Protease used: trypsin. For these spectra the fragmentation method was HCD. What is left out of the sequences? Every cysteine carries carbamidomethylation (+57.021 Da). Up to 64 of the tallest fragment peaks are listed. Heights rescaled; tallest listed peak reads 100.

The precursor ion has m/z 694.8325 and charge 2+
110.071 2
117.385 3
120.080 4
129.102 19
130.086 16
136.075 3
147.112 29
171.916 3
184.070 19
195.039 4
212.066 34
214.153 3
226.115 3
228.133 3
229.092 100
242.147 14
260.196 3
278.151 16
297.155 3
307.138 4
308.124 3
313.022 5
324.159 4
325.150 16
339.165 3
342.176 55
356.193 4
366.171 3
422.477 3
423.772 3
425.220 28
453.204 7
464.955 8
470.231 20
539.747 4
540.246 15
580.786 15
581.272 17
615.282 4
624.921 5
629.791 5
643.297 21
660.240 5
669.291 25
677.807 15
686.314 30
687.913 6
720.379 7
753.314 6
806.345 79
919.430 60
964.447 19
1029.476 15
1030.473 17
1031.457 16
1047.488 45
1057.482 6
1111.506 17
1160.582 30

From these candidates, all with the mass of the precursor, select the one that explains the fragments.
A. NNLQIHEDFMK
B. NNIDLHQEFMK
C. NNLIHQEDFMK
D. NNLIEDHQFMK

Chosen: A (NNLQIHEDFMK). Matched fragment ions of the b and y series: 16 for A, 10 for B, 13 for C and 10 for D.

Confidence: confident, 99%
Fragment annotation:
mz,ion
147.112,y1
278.151,y2
425.220,y3
540.246,y4
669.291,y5
806.345,y6
919.430,y7
1047.488,y8
1160.582,y9
580.786,y9^2
229.092,b2
342.176,b3
470.231,b4
720.379,b6
964.447,b8
1111.506,b9
129.102,y1-H2O
130.086,y1-NH3
1029.476,y8-H2O
1030.473,y8-NH3
212.066,b2-NH3
325.150,b3-NH3
453.204,b4-NH3
686.314,parent-NH3^2
214.153,internal-LQ-CO
228.133,internal-NL
242.147,internal-LQ
356.193,internal-NLQ
110.071,H immonium
120.080,F immonium